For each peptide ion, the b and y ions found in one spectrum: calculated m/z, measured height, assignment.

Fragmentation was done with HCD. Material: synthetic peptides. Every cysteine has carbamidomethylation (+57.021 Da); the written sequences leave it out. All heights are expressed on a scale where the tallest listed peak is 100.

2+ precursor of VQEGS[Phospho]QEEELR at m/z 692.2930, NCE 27
175.119 -> 14 (y1)
228.134 -> 100 (b2)
288.203 -> 17 (y2)
357.177 -> 24 (b3)
414.198 -> 3 (b4)
417.246 -> 14 (y3)
546.288 -> 18 (y4)
578.730 -> 7 (y9^2)
642.759 -> 29 (y10^2)
675.331 -> 18 (y5)
803.389 -> 11 (y6)
838.298 -> 2 (b7)
970.388 -> 8 (y7)
1027.409 -> 26 (y8)
1096.383 -> 1 (b9)
1156.452 -> 34 (y9)

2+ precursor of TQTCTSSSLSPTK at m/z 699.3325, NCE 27
147.113 -> 3 (y1)
230.114 -> 91 (b2)
248.160 -> 2 (y2)
331.161 -> 18 (b3)
345.213 -> 32 (y3)
432.245 -> 22 (y4)
491.192 -> 3 (b4)
534.255 -> 2 (y10^2)
545.329 -> 4 (y5)
584.779 -> 8 (y11^2)
592.240 -> 2 (b5)
632.361 -> 7 (y6)
648.809 -> 4 (y12^2)
719.393 -> 11 (y7)
806.425 -> 22 (y8)
907.473 -> 28 (y9)
1053.452 -> 2 (b10)
1067.504 -> 35 (y10)
1168.551 -> 100 (y11)

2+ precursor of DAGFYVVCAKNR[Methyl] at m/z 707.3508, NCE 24
189.135 -> 8 (y1)
244.093 -> 29 (b3)
303.178 -> 8 (y2)
391.161 -> 48 (b4)
502.310 -> 8 (y4)
512.274 -> 39 (y8^2)
554.225 -> 40 (b5)
585.808 -> 33 (y9^2)
614.319 -> 56 (y10^2)
649.837 -> 47 (y11^2)
653.293 -> 36 (b6)
662.340 -> 60 (y5)
761.409 -> 100 (y6)
860.477 -> 79 (y7)
1023.540 -> 81 (y8)

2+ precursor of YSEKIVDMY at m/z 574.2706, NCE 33
182.081 -> 100 (y1)
251.103 -> 13 (b2)
313.122 -> 18 (y2)
380.145 -> 8 (b3)
418.213 -> 7 (b7^2)
428.149 -> 1 (y3)
508.240 -> 17 (b4)
621.324 -> 33 (b5)
640.301 -> 2 (y5)
720.393 -> 22 (b6)
768.396 -> 7 (y6)
835.420 -> 60 (b7)
897.439 -> 8 (y7)
966.460 -> 16 (b8)
984.471 -> 12 (y8)

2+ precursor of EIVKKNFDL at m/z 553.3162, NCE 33
132.102 -> 20 (y1)
243.134 -> 64 (b2)
247.129 -> 32 (y2)
432.253 -> 42 (y7^2)
487.769 -> 89 (b8^2)
488.795 -> 20 (y8^2)
636.335 -> 61 (y5)
764.430 -> 97 (y6)
863.499 -> 100 (y7)

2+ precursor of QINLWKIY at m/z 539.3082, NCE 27
182.081 -> 96 (y1)
242.150 -> 37 (b2)
295.165 -> 49 (y2)
356.193 -> 16 (b3)
361.715 -> 6 (y5^2)
418.737 -> 6 (y6^2)
423.260 -> 87 (y3)
448.771 -> 10 (b7^2)
469.277 -> 18 (b4)
609.340 -> 100 (y4)
722.424 -> 23 (y5)
783.451 -> 13 (b6)
836.466 -> 99 (y6)
896.535 -> 23 (b7)
949.551 -> 12 (y7)

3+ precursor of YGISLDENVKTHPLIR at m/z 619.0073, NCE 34
175.119 -> 51 (y1)
221.092 -> 44 (b2)
288.203 -> 7 (y2)
334.176 -> 7 (b3)
401.287 -> 4 (y3)
421.208 -> 4 (b4)
432.774 -> 5 (y7^2)
482.309 -> 4 (y8^2)
498.340 -> 67 (y4)
539.330 -> 12 (y9^2)
603.851 -> 21 (y10^2)
610.812 -> 5 (b11^2)
635.399 -> 32 (y5)
661.365 -> 37 (y11^2)
717.907 -> 32 (y12^2)
736.446 -> 54 (y6)
761.423 -> 100 (y13^2)
817.965 -> 12 (y14^2)
846.476 -> 33 (y15^2)
864.541 -> 56 (y7)
963.610 -> 12 (y8)
1077.653 -> 9 (y9)
1206.695 -> 5 (y10)
1321.722 -> 9 (y11)

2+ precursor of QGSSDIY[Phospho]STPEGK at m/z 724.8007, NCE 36
147.113 -> 6 (y1)
186.087 -> 9 (b2)
204.134 -> 44 (y2)
273.119 -> 4 (b3)
333.177 -> 8 (y3)
430.230 -> 100 (y4)
475.178 -> 2 (b5)
487.715 -> 6 (y8^2)
531.277 -> 12 (y5)
618.309 -> 19 (y6)
861.339 -> 36 (y7)
974.423 -> 14 (y8)
1089.450 -> 8 (y9)
1116.425 -> 1 (b10)
1176.482 -> 4 (y10)
1263.514 -> 4 (y11)
1320.536 -> 3 (y12)